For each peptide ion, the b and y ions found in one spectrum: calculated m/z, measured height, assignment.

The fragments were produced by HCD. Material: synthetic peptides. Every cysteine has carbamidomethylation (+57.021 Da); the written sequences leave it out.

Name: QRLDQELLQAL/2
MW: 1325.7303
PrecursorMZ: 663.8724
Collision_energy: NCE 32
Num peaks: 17
132.102 24 y1
203.139 20 y2
285.167 3 b2
331.198 10 y3
385.693 19 b6²⁺
442.235 26 b7²⁺
444.282 2 y4
498.777 14 b8²⁺
513.278 14 b4
562.807 5 b9²⁺
598.325 12 b10²⁺
641.337 10 b5
770.379 73 b6
883.463 100 b7
996.547 80 b8
1124.606 29 b9
1195.643 4 b10

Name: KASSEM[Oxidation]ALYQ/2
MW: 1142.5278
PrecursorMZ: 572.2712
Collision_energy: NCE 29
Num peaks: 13
147.076 64 y1
287.171 2 b3
310.140 51 y2
325.644 8 b6²⁺
361.163 18 b7²⁺
417.705 10 b8²⁺
423.224 1 y3
499.237 3 b9²⁺
503.246 3 b5
650.281 8 b6
721.319 46 b7
834.403 100 b8
997.466 46 b9

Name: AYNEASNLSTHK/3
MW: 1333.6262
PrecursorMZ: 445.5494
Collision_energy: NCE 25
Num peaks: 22
147.113 6 y1
235.108 28 b2
236.629 1 y4²⁺
284.172 9 y2
293.171 1 y5²⁺
349.151 4 b3
350.193 4 y6²⁺
385.219 9 y3
393.709 8 y7²⁺
429.227 17 y8²⁺
472.251 35 y4
478.193 5 b4
493.749 18 y9²⁺
549.230 2 b5
550.770 100 y10²⁺
585.336 14 y5
632.302 21 y11²⁺
699.378 14 y6
750.305 1 b7
786.410 37 y7
857.448 47 y8
986.490 5 y9

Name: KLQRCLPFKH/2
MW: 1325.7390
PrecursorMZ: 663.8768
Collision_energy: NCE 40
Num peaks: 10
156.077 100 y1
284.172 4 y2
448.760 1 b7²⁺
526.346 5 b4
528.293 2 y4
686.377 3 b5
799.461 6 b6
1043.582 9 b8
1085.567 1 y8
1171.677 18 b9

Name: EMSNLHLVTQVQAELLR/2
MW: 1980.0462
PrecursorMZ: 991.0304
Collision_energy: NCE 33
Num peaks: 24
175.119 23 y1
261.090 5 b2
288.203 5 y2
401.287 10 y3
462.165 8 b4
575.249 16 b5
601.367 8 y5
703.909 29 y12²⁺
712.308 40 b6
729.425 15 y6
760.451 6 y13²⁺
817.473 3 y14²⁺
825.392 38 b7
828.494 15 y7
860.989 11 y15²⁺
924.461 19 b8
926.509 6 y16²⁺
956.552 19 y8
1025.508 4 b9
1057.600 72 y9
1156.668 100 y10
1252.635 5 b11
1269.753 72 y11
1406.811 47 y12

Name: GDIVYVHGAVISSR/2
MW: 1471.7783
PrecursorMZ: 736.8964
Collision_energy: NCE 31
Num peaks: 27
173.056 1 b2
175.119 6 y1
262.151 2 y2
286.140 47 b3
349.183 6 y3
385.208 34 b4
413.730 42 y8²⁺
421.214 2 b8²⁺
462.267 6 y4
463.264 11 y9²⁺
544.796 24 y10²⁺
548.271 23 b5
561.336 6 y5
594.330 15 y11²⁺
632.373 9 y6
647.340 7 b6
650.872 13 y12²⁺
689.394 63 y7
784.399 8 b7
826.453 100 y8
841.420 2 b8
912.457 3 b9
925.521 45 y9
1011.526 3 b10
1088.585 51 y10
1124.610 2 b11
1187.653 9 y11

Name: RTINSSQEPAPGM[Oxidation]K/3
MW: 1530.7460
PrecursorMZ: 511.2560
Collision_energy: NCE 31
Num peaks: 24
147.113 4 y1
224.615 6 y4²⁺
243.145 3 b4²⁺
258.156 2 b2
286.661 4 b5²⁺
294.148 2 y2
308.660 36 y6²⁺
330.177 3 b6²⁺
351.170 3 y3
371.240 11 b3
394.206 1 b7²⁺
448.222 78 y4
458.728 13 b8²⁺
485.283 24 b4
507.254 2 b9²⁺
519.260 11 y5
572.315 30 b5
616.312 100 y6
659.347 33 b6
745.355 11 y7
787.406 39 b7
873.413 5 y8
916.448 26 b8
1084.538 1 b10